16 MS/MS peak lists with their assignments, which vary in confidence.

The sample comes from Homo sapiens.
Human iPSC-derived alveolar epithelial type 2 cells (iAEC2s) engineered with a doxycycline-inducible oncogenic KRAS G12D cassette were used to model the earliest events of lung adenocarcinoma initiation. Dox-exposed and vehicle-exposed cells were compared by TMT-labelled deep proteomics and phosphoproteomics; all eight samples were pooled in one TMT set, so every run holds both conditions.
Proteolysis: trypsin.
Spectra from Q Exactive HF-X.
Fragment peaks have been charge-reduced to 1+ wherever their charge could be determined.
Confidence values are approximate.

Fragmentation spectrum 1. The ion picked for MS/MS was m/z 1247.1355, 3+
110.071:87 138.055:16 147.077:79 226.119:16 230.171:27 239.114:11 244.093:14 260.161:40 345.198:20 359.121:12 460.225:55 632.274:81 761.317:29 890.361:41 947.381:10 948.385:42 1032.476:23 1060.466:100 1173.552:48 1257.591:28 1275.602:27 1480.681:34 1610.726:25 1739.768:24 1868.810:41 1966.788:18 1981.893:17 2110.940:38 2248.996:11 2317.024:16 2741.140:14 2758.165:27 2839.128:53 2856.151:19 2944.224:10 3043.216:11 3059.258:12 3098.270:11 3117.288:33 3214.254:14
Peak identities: 110.071: imm(H), 147.077: y1, 230.171: tag ion, 239.114: int. TH, 244.093: int. QD, 260.161: y2, 345.198: b1, 359.121: int. ADDG, 460.225: b2, 632.274: b4, 761.317: b5, 890.361: b6, 947.381: b7, 1032.476: a8, 1060.466: b8, 1173.552: b9, 1480.681: b12-H3PO4
Possible sequences: {"[TMT6plex]-DDGDEEGLLTHS[Phospho]EEELEHS[Phospho]QDT[Phospho]DADDGALQ": 0.55, "[TMT6plex]-DDGDEEGLLT[Phospho]HSEEELEHS[Phospho]QDT[Phospho]DADDGALQ": 0.15, "[TMT6plex]-DDGDEEGLLT[Phospho]HS[Phospho]EEELEHS[Phospho]QDTDADDGALQ": 0.05, "another sequence or form": 0.25}
Too few site-determining ions to place the modification firmly.

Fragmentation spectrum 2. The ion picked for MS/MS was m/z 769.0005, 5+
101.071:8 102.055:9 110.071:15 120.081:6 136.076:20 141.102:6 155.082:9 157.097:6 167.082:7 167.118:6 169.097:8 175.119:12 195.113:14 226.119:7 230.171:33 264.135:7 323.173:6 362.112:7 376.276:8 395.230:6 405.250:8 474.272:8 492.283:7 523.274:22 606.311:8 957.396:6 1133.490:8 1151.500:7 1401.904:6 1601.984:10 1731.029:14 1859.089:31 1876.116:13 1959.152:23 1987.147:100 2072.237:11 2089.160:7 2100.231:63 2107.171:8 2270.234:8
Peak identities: 101.071: imm(Q), 102.055: imm(E), 110.071: imm(H), 167.118: int. PP-CO, 175.119: y1, 195.113: int. PP, 230.171: tag ion, 362.112: int. PPS[Phospho], 395.230: int. PPLS, 405.250: int. LPPP, 492.283: int. PPPLS, 523.274: y4, 606.311: y5-H3PO4, 957.396: y8-H3PO4, 1151.500: y10-H3PO4, 1401.904: b6, 1601.984: b8, 1731.029: b9, 1859.089: b10, 1959.152: a11, 1987.147: b11, 2072.237: a12, 2100.231: b12
Possible sequences: {"[TMT6plex]-TK[TMT6plex]QDLK[TMT6plex]AEEQQLPPPLSPPS[Phospho]PST[Phospho]PNHR at M+1": 0.50, "[TMT6plex]-TK[TMT6plex]QDLK[TMT6plex]AEEQQLPPPLSPPSPS[Phospho]T[Phospho]PNHR at M+1": 0.35, "another sequence or form": 0.15}
Too few site-determining ions to place the modification firmly.
Species: Homo sapiens

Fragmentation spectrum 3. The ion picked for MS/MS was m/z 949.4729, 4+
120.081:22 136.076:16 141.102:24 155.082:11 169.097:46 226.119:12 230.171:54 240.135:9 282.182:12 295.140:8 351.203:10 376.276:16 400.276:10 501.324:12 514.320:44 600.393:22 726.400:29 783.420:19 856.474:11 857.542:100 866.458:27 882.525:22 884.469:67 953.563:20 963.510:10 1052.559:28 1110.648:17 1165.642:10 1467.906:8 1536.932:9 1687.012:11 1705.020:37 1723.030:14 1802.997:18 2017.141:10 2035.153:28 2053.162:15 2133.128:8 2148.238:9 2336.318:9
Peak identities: 120.081: imm(F), 141.102: int. PA-CO, 169.097: int. PA, 230.171: tag ion, 282.182: int. PAL, 376.276: y1, 400.276: b2, 514.320: b3, 726.400: b5, 783.420: b6, 856.474: a7, 857.542: y5, 866.458: b7-H2O, 884.469: b7, 963.510: b8-H2O, 1052.559: b9, 1110.648: y8-H3PO4, 1165.642: b10, 1467.906: y9-H3PO4, 1723.030: y12-H3PO4, 1802.997: y12-H2O
Possible sequences: {"[TMT6plex]-GLNPDGTPALS[Phospho]TLGGFS[Phospho]PASK[TMT6plex]PSS[Phospho]PREVK[TMT6plex]": 0.30, "[TMT6plex]-GLNPDGTPALSTLGGFS[Phospho]PAS[Phospho]K[TMT6plex]PSS[Phospho]PREVK[TMT6plex]": 0.25, "[TMT6plex]-GLNPDGTPALST[Phospho]LGGFS[Phospho]PASK[TMT6plex]PSS[Phospho]PREVK[TMT6plex]": 0.15, "[TMT6plex]-GLNPDGTPALS[Phospho]TLGGFSPAS[Phospho]K[TMT6plex]PSS[Phospho]PREVK[TMT6plex]": 0.05, "another sequence or form": 0.25}
Too few site-determining ions to place the modification firmly.

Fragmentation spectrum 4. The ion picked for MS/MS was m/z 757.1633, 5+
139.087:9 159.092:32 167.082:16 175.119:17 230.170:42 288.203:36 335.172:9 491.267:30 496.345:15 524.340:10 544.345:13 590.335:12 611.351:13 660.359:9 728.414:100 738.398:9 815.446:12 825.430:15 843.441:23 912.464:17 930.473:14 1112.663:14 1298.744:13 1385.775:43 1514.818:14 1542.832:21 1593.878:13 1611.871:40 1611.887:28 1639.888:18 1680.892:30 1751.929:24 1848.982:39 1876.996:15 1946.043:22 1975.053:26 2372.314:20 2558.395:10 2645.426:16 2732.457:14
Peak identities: 159.092: imm(W), 175.119: y1, 230.170: tag ion, 288.203: y2, 491.267: b3, 544.345: int. WK[TMT6plex], 590.335: b4, 611.351: y5, 843.441: b7-H3PO4, 930.473: b8-H3PO4, 1112.663: y8, 1298.744: y9, 1385.775: y10, 1514.818: y11, 1611.871: y12, 1680.892: y13-H3PO4, 1751.929: y14-H3PO4, 1848.982: y15-H3PO4, 1946.043: y16-H3PO4
Possible sequences: {"[TMT6plex]-SSSVS[Phospho]PSSWK[TMT6plex]S[Phospho]PPAS[Phospho]PESWK[TMT6plex]SGPPELR": 0.90, "[TMT6plex]-SSSVSPS[Phospho]SWK[TMT6plex]S[Phospho]PPAS[Phospho]PESWK[TMT6plex]SGPPELR": 0.05}
Too few site-determining ions to place the modification firmly.
Elemental formula: C150[13C]12H255N37[15N]3O57P3; Species: Homo sapiens

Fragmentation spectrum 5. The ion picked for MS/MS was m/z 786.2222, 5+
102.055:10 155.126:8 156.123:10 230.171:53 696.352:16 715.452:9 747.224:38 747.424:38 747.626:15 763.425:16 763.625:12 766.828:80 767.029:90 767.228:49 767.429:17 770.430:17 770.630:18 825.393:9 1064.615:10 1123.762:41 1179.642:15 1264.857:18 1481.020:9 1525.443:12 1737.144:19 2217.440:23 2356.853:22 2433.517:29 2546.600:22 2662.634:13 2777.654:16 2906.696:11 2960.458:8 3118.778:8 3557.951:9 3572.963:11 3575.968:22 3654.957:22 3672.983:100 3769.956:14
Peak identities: none
Possible sequences: unknown

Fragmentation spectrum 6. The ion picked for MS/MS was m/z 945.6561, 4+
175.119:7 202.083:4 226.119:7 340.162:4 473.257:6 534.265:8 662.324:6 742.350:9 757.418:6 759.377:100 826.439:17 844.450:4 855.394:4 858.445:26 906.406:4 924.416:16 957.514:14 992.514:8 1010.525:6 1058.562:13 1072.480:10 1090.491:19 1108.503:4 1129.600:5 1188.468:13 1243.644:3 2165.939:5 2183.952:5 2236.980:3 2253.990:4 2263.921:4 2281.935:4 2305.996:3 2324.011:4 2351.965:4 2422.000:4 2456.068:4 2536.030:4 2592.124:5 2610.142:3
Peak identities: 175.119: y1, 202.083: int. SN, 226.119: int. PQ, 340.162: int. PQN, 473.257: b3-H3PO4, 534.265: y5, 662.324: y6, 742.350: y7-NH3, 757.418: b5-H3PO4, 759.377: y7, 855.394: b5, 858.445: y8, 924.416: b6-H3PO4, 957.514: y9, 1058.562: y10, 1129.600: y11, 1188.468: b8-H3PO4, 1243.644: y12, 2351.965: b20-H3PO4
Possible sequences: {"[TMT6plex]-SSS[Phospho]QRS[Phospho]PS[Phospho]PGPNHTSNSSNASNATVVPQNSSAR": 0.25, "[TMT6plex]-SSS[Phospho]QRS[Phospho]PSPGPNHTS[Phospho]NSSNASNATVVPQNSSAR": 0.10, "[TMT6plex]-SSS[Phospho]QRS[Phospho]PSPGPNHTSNS[Phospho]SNASNATVVPQNSSAR": 0.10, "[TMT6plex]-SSS[Phospho]QRS[Phospho]PSPGPNHTSNSS[Phospho]NASNATVVPQNSSAR": 0.10, "another sequence or form": 0.45}
Too few site-determining ions to place the modification firmly.

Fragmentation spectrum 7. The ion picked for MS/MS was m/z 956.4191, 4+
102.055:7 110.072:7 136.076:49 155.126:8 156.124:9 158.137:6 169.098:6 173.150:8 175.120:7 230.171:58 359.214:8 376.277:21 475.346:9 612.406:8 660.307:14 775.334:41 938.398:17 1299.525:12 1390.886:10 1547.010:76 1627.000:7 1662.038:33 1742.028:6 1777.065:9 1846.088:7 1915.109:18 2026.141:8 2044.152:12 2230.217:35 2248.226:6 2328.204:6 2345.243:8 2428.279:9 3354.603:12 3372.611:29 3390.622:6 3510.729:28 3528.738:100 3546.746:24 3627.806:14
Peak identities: 102.055: imm(E), 110.072: imm(H), 136.076: imm(Y), 230.171: tag ion, 359.214: b1, 376.277: y1, 475.346: y2, 612.406: y3, 660.307: b4, 775.334: b5, 938.398: b6, 1299.525: b9-H3PO4, 1547.010: y7, 1662.038: y8, 1777.065: y9, 1846.088: y10-H3PO4, 2328.204: y14-H3PO4
Possible sequences: {"[TMT6plex]-EGEDDYYT[Phospho]DGEES[Phospho]S[Phospho]DDGK[TMT6plex]K[TMT6plex]YHVK[TMT6plex]": 0.85, "[TMT6plex]-EGEDDYY[Phospho]TDGEES[Phospho]S[Phospho]DDGK[TMT6plex]K[TMT6plex]YHVK[TMT6plex]": 0.05, "[TMT6plex]-EGEDDYY[Phospho]T[Phospho]DGEESS[Phospho]DDGK[TMT6plex]K[TMT6plex]YHVK[TMT6plex]": 0.05}
Too few site-determining ions to place the modification firmly.
Elemental formula: C144[13C]16H243N32[15N]4O65P3; Species: Homo sapiens

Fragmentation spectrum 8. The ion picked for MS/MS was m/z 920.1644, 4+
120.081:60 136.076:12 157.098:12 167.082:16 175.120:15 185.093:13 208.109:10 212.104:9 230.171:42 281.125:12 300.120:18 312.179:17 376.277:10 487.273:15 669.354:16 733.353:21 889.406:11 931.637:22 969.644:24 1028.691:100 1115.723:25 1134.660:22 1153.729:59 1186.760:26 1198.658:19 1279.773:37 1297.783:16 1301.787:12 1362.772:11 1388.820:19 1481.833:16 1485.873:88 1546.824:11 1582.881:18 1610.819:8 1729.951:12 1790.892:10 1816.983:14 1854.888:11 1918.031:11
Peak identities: 120.081: imm(F), 175.120: y1, 230.171: tag ion, 669.354: b4-CH4SO, 733.353: b4, 889.406: b6-H3PO4, 969.644: y7, 1153.729: y9, 1279.773: y11-H3PO4, 1481.833: y13-H3PO4, 1582.881: y14-H3PO4, 1729.951: y15-H3PO4, 1816.983: y16-H3PO4, 1918.031: y17-H3PO4
Possible sequences: {"[TMT6plex]-M[Oxidation]QNNSS[Phospho]PSIS[Phospho]PNTSFTSDGS[Phospho]PSPLGGIK[TMT6plex]R": 0.35, "[TMT6plex]-M[Oxidation]QNNSS[Phospho]PSIS[Phospho]PNTSFTS[Phospho]DGSPSPLGGIK[TMT6plex]R": 0.10, "[TMT6plex]-M[Oxidation]QNNSS[Phospho]PS[Phospho]ISPNTSFTSDGS[Phospho]PSPLGGIK[TMT6plex]R": 0.10, "[TMT6plex]-M[Oxidation]QNNS[Phospho]SPSIS[Phospho]PNTSFTSDGS[Phospho]PSPLGGIK[TMT6plex]R": 0.10, "another sequence or form": 0.35}
Too few site-determining ions to place the modification firmly.

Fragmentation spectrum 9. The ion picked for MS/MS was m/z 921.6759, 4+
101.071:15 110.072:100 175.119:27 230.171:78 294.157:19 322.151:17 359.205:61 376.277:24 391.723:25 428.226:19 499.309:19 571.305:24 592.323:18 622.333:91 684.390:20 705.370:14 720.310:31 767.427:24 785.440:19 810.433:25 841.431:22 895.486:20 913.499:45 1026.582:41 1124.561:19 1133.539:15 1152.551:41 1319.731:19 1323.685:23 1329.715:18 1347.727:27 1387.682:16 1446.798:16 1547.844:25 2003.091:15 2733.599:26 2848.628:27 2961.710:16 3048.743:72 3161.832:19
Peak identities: 101.071: imm(Q), 110.072: imm(H), 175.119: y1, 230.171: tag ion, 322.151: int. PSH, 359.205: y3, 428.226: y4-H3PO4, 499.309: b3-H3PO4, 622.333: y6-H3PO4, 684.390: b5-H3PO4, 720.310: y6, 785.440: b6-H3PO4, 913.499: b7-H3PO4, 1026.582: b8-H3PO4, 1124.561: b8, 1347.727: b11-H3PO4, 1446.798: b12-H3PO4, 1547.844: b13-H3PO4, 2003.091: b18-H3PO4
Possible sequences: {"[TMT6plex]-SLS[Phospho]QGTQLPSHVTPTTGVPTM[Oxidation]SLHT[Phospho]PPS[Phospho]PSR": 0.40, "[TMT6plex]-SLS[Phospho]QGTQLPSHVTPTTGVPTM[Oxidation]S[Phospho]LHTPPS[Phospho]PSR": 0.25, "[TMT6plex]-S[Phospho]LSQGTQLPSHVTPTTGVPT[Phospho]M[Oxidation]SLHTPPS[Phospho]PSR": 0.10, "[TMT6plex]-SLS[Phospho]QGTQLPSHVTPTTGVPT[Phospho]M[Oxidation]SLHTPPS[Phospho]PSR": 0.05, "another sequence or form": 0.20}
Too few site-determining ions to place the modification firmly.
Species: Homo sapiens

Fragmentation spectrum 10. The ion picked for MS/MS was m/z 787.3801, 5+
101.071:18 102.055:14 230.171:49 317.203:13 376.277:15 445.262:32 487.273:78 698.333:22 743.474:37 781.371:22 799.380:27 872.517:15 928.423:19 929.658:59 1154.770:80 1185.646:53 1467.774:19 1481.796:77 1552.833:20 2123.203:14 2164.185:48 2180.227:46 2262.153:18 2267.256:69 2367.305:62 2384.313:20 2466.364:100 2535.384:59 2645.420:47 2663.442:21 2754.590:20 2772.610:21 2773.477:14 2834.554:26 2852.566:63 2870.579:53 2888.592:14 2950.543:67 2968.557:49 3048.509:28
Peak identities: 101.071: imm(Q), 102.055: imm(E), 230.171: tag ion, 317.203: b1, 376.277: y1, 445.262: b2, 698.333: y29(5+), 743.474: y5, 872.517: y6, 1185.646: y9, 1481.796: y12, 1552.833: y13, 2123.203: y17, 2180.227: y18, 2267.256: y19
Possible sequences: {"[TMT6plex]-SQSS[Phospho]DTEQQS[Phospho]PTSGGGK[TMT6plex]VAPAQPSEEGPGRK[TMT6plex] at M+1": 0.20, "[TMT6plex]-SQS[Phospho]SDTEQQS[Phospho]PTSGGGK[TMT6plex]VAPAQPSEEGPGRK[TMT6plex] at M+1": 0.20, "[TMT6plex]-SQS[Phospho]S[Phospho]DTEQQSPTSGGGK[TMT6plex]VAPAQPSEEGPGRK[TMT6plex] at M+1": 0.15, "[TMT6plex]-SQS[Phospho]SDT[Phospho]EQQSPTSGGGK[TMT6plex]VAPAQPSEEGPGRK[TMT6plex] at M+1": 0.05, "another sequence or form": 0.40}
Too few site-determining ions to place the modification firmly.

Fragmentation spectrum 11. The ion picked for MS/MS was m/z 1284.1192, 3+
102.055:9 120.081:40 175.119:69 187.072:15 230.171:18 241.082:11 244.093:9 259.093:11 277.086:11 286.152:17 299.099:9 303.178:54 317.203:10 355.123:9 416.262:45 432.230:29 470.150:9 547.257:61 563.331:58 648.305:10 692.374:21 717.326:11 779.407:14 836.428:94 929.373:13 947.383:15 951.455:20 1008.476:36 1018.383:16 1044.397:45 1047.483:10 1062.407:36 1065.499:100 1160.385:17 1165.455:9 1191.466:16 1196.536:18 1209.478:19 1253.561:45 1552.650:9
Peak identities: 102.055: imm(E), 120.081: imm(F), 175.119: y1, 187.072: int. EG, 230.171: tag ion, 241.082: int. EE-H2O, 244.093: int. EGG, 259.093: int. EE, 277.086: int. M[Oxidation]E, 286.152: y2-NH3, 303.178: y2, 317.203: b1, 416.262: y3, 432.230: b2, 547.257: b3, 563.331: y4, 648.305: b4, 692.374: y5, 717.326: b5-H3PO4, 779.407: y6, 836.428: y7, 947.383: b7-H3PO4, 951.455: y8, 1008.476: y9, 1047.483: y10-H2O, 1062.407: b8-H3PO4, 1065.499: y10, 1160.385: b8, 1196.536: y11, 1209.478: b9-H3PO4, 1253.561: y12
Possible sequences: {"[TMT6plex]-SDDTS[Phospho]DDDFM[Oxidation]EEGGEEDGGS[Phospho]DGMGGDGSEFLQR at M+2": 0.95}
Elemental formula: C142[13C]4H217N38[15N]O75P2S2; Species: Homo sapiens

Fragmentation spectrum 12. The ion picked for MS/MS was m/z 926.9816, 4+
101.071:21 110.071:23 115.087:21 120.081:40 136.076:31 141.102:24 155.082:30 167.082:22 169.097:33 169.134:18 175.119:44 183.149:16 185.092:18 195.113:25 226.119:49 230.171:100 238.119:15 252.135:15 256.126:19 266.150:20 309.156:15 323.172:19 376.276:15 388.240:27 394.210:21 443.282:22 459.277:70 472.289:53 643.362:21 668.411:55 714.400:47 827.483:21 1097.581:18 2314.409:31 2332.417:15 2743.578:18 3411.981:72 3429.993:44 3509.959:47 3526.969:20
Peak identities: 101.071: imm(Q), 175.119: y1, 230.171: tag ion, 388.240: b2, 459.277: b3, 472.289: y4, 643.362: b5, 668.411: y6, 714.400: b6, 827.483: b7, 1097.581: b11-H3PO4
Possible sequences: {"[TMT6plex]-SAAPSALGSGS[Phospho]PDS[Phospho]VAK[TMT6plex]LK[TMT6plex]LQGS[Phospho]PVPSLR": 0.40, "[TMT6plex]-SAAPSALGS[Phospho]GS[Phospho]PDSVAK[TMT6plex]LK[TMT6plex]LQGS[Phospho]PVPSLR": 0.20, "[TMT6plex]-SAAPSALGS[Phospho]GSPDS[Phospho]VAK[TMT6plex]LK[TMT6plex]LQGS[Phospho]PVPSLR": 0.15, "another sequence or form": 0.25}
Too few site-determining ions to place the modification firmly.

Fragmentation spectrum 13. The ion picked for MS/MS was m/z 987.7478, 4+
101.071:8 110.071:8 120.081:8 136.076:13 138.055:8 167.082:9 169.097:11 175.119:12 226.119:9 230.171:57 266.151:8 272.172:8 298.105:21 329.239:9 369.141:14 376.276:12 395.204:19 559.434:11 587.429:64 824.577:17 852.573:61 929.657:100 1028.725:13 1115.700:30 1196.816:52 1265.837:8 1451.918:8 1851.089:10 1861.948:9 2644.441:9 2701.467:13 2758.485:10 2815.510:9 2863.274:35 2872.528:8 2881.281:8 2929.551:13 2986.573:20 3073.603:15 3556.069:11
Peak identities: 101.071: imm(Q), 169.097: int. PA, 230.171: tag ion, 266.151: int. PPA, 376.276: y1, 559.434: a1, 587.429: b1, 824.577: a4, 852.573: b4, 929.657: y4, 1028.725: y5, 1115.700: b7-H3PO4, 1196.816: y7, 1265.837: y8-H3PO4, 1451.918: y9-H3PO4, 1851.089: y13-H3PO4
Possible sequences: {"[TMT6plex]-K[TMT6plex]PPAPPS[Phospho]PVQS[Phospho]QS[Phospho]PSTNWS[Phospho]PAVPVK[TMT6plex]K[TMT6plex]": 0.75, "[TMT6plex]-K[TMT6plex]PPAPPS[Phospho]PVQSQS[Phospho]PS[Phospho]TNWS[Phospho]PAVPVK[TMT6plex]K[TMT6plex]": 0.05, "another sequence or form": 0.20}
Too few site-determining ions to place the modification firmly.

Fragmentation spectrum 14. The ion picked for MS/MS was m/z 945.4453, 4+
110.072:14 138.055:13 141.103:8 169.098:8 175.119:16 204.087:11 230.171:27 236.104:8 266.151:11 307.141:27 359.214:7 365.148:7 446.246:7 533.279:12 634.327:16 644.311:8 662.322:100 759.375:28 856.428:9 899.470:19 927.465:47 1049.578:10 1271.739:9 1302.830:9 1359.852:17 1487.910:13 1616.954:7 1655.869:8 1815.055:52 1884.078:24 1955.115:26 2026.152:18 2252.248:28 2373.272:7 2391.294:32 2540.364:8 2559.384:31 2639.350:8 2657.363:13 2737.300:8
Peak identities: 141.103: int. PA-CO, 169.098: int. PA, 175.119: y1, 230.171: tag ion, 266.151: int. PPA, 359.214: b1, 446.246: b2, 533.279: b3, 634.327: a4, 644.311: b4-H2O, 662.322: b4, 759.375: b5, 856.428: b6, 899.470: a7, 927.465: b7, 1302.830: y8, 1359.852: y9, 1487.910: y10, 1616.954: y11, 1815.055: y13, 1884.078: y14-H3PO4, 1955.115: y15-H3PO4, 2026.152: y16-H3PO4, 2252.248: y18-H3PO4
Possible sequences: {"[TMT6plex]-ESSEPPAPAS[Phospho]S[Phospho]PEAAS[Phospho]PTEQGPAGTSK[TMT6plex]K[TMT6plex]R": 0.95}
Elemental formula: C142[13C]12H254N38[15N]3O62P3; Species: Homo sapiens

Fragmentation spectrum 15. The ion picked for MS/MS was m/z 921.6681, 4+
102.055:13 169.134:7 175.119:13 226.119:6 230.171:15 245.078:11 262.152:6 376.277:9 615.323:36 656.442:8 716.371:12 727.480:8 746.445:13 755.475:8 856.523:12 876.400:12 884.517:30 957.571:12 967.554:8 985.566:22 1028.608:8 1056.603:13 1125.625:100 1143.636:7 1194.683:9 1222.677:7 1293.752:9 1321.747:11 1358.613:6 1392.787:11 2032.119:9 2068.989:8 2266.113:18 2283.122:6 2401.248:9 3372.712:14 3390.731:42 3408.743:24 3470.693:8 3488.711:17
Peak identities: 102.055: imm(E), 175.119: y1, 226.119: int. PQ, 230.171: tag ion, 262.152: y2, 615.323: y5, 716.371: y6, 727.480: a5, 755.475: b5, 856.523: a6, 876.400: y7, 884.517: b6, 957.571: a7, 967.554: b7-H2O, 985.566: b7, 1028.608: a8, 1056.603: b8, 1125.625: b9-H3PO4, 1222.677: b10-H3PO4, 1321.747: b11-H3PO4, 1358.613: y12-H3PO4, 1392.787: b12-H3PO4
Possible sequences: {"[TMT6plex]-RQGLAETAS[Phospho]PVAVS[Phospho]LRSDGS[Phospho]ENLC[Carbamidomethyl]TPQQSR": 0.35, "[TMT6plex]-RQGLAETAS[Phospho]PVAVSLRS[Phospho]DGS[Phospho]ENLC[Carbamidomethyl]TPQQSR": 0.35, "[TMT6plex]-RQGLAETAS[Phospho]PVAVS[Phospho]LRS[Phospho]DGSENLC[Carbamidomethyl]TPQQSR": 0.10, "[TMT6plex]-RQGLAETASPVAVS[Phospho]LRS[Phospho]DGS[Phospho]ENLC[Carbamidomethyl]TPQQSR": 0.05, "another sequence or form": 0.15}
Too few site-determining ions to place the modification firmly.
Species: Homo sapiens

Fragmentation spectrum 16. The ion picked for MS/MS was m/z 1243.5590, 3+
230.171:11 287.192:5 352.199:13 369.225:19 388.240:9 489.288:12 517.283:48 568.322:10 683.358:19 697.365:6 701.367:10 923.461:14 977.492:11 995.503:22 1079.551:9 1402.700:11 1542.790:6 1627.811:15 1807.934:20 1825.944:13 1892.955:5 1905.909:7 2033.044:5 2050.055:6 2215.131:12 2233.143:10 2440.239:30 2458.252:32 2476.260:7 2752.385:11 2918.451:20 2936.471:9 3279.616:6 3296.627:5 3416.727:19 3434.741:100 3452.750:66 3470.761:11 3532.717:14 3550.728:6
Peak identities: 230.171: tag ion, 287.192: b1, 352.199: y3-NH3, 369.225: y3, 388.240: b2, 489.288: a3, 517.283: b3, 568.322: y5, 683.358: b5-H2O, 697.365: y6, 701.367: b5, 923.461: y8, 995.503: b9-H3PO4, 1079.551: y10, 1402.700: y13, 1627.811: y16, 1892.955: y19-H3PO4
Possible sequences: {"[TMT6plex]-GTEPSPGGT[Phospho]PQPS[Phospho]RPVS[Phospho]PAGPPEGVPEEAQPPR": 0.70, "[TMT6plex]-GTEPS[Phospho]PGGT[Phospho]PQPSRPVS[Phospho]PAGPPEGVPEEAQPPR": 0.05, "[TMT6plex]-GTEPS[Phospho]PGGTPQPS[Phospho]RPVS[Phospho]PAGPPEGVPEEAQPPR": 0.05, "another sequence or form": 0.20}
Too few site-determining ions to place the modification firmly.
Species: Homo sapiens